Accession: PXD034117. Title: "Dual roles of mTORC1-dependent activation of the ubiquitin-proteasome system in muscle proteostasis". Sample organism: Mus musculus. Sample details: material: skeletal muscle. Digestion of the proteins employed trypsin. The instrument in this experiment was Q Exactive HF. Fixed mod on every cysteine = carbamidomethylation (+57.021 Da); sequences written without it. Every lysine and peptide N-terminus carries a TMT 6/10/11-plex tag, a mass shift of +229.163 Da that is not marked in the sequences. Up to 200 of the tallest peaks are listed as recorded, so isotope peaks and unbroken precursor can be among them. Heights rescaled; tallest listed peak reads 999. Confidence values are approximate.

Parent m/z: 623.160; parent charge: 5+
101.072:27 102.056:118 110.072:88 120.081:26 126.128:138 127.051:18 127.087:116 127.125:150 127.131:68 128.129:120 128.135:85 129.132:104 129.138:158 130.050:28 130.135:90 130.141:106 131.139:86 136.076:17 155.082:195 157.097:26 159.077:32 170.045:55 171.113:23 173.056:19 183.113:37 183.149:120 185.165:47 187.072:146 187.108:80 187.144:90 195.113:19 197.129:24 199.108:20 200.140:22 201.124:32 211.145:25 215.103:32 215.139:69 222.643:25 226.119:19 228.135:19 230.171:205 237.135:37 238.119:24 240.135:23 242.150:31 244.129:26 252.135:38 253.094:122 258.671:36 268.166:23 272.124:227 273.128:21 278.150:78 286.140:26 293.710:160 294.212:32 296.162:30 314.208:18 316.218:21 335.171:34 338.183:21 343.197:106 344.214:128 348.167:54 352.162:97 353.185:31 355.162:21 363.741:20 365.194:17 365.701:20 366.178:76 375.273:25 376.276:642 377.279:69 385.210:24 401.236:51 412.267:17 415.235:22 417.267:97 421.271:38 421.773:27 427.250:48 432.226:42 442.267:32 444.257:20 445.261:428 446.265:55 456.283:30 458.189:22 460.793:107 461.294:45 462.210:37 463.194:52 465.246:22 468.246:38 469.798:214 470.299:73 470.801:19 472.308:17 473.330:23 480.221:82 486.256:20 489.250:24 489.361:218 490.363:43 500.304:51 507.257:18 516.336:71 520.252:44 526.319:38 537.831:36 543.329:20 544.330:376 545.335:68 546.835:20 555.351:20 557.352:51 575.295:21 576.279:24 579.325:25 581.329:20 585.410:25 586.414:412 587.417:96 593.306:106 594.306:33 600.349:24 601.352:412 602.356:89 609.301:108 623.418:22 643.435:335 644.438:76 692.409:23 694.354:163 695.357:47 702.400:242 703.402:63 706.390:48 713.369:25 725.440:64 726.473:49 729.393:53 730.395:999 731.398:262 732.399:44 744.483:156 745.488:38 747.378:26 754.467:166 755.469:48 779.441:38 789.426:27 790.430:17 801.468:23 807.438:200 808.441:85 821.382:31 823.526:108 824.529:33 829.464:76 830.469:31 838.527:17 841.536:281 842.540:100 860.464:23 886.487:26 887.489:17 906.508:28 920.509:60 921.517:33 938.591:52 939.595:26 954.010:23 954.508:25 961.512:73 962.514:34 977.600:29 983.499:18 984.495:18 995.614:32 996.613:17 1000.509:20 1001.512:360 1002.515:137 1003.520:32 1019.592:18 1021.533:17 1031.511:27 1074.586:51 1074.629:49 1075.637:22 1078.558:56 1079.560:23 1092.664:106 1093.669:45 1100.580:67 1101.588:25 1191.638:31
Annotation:
101.072,imm. Q
102.056,imm. E
110.072,imm. H
126.128,reporter ion
127.087,int PG-28
127.125,reporter ion
127.131,reporter ion
128.129,reporter ion
128.135,reporter ion
129.132,reporter ion
129.138,reporter ion
130.135,reporter ion
130.141,reporter ion
131.139,reporter ion
155.082,int PG
157.097,int VG
159.077,int TG
171.113,int PT-28
173.056,int GD
183.113,int TV-18
183.149,int IP-28
187.072,int GE
187.108,int DV-28
187.144,int IT-28
195.113,int PP
197.129,int IT-18
199.108,int PT
200.140,int QV-28
201.124,int TV
211.145,int IP
215.103,int DV
215.139,int IT
228.135,int QV
230.171,intact tag
237.135,int VH
242.150,int IQ
252.135,int PGP
253.094,int HD
268.166,int IPG
272.124,int VGD
273.128,int VGD isotope
278.150,int PPT-18
286.140,int VGE
293.710,y3^2+
294.212,y3^2+ isotope
296.162,int PPT
314.208,int VIT
316.218,a1
343.197,int TIQ
344.214,b1
352.162,int VHD
353.185,int GPPT
363.741,y5-18^2+
365.194,int QVH
366.178,int HDI
376.276,y1
377.279,y1 isotope
385.210,int VGEV
412.267,y6-18^2+
417.267,a2
421.271,y6^2+
421.773,y6^2+ isotope
427.250,b2-18
442.267,int TIQV
445.261,b2
446.265,b2 isotope
456.283,int ITIQ
460.793,y7-18^2+
461.294,y7-18^2+ isotope
465.246,int VHDI
469.798,y7^2+
470.299,y7^2+ isotope
470.801,y7^2+ 2nd isotope
480.221,int QVHD
489.361,y2
490.363,y2 isotope
507.257,int PGPPTG
516.336,a3
526.319,b3-18
537.831,y9-18^2+
544.330,b3
545.335,b3 isotope
546.835,y9^2+
586.414,y3
587.417,y3 isotope
601.352,b4
602.356,b4 isotope
643.435,y4
644.438,y4 isotope
702.400,a5
703.402,a5 isotope
713.369,b5-17
726.473,y5-18
730.395,b5
731.398,b5 isotope
732.399,b5 2nd isotope
744.483,y5
745.488,y5 isotope
801.468,a6
823.526,y6-18
824.529,y6-18 isotope
829.464,b6
830.469,b6 isotope
841.536,y6
842.540,y6 isotope
886.487,b7
887.489,b7 isotope
938.591,y7
939.595,y7 isotope
954.010,b16^2+
954.508,b16^2+ isotope
977.600,y8-18
983.499,b8-18
984.495,b8-17
995.614,y8
996.613,y8 isotope
1001.512,b8
1002.515,b8 isotope
1003.520,b8 2nd isotope
1092.664,y9
1093.669,y9 isotope
1100.580,b9
1101.588,b9 isotope
Peptide call: NTVGEVGDVITIQVHDIPGPPTGPIK
P(correct): 99%
Mods: only the fixed ones; Elemental formula: C134[13C]8H233N33[15N]2O42; Calculated mass: 3110.7381 Da; Matched intensity: 79%; Backbone bonds with an ion: 19 of 25; Protein: Titin (Ttn, A2ASS6); Taxon: Mus musculus; Measured neutral mass: 3110.764 Da
Further peaks fit a co-eluting peptide: VLDPAIPIPDPYSSR (3+, m/z 623.68): b3 557.352, y5 609.301, b5 725.440, y7 821.382, b6 838.527, y9 1031.511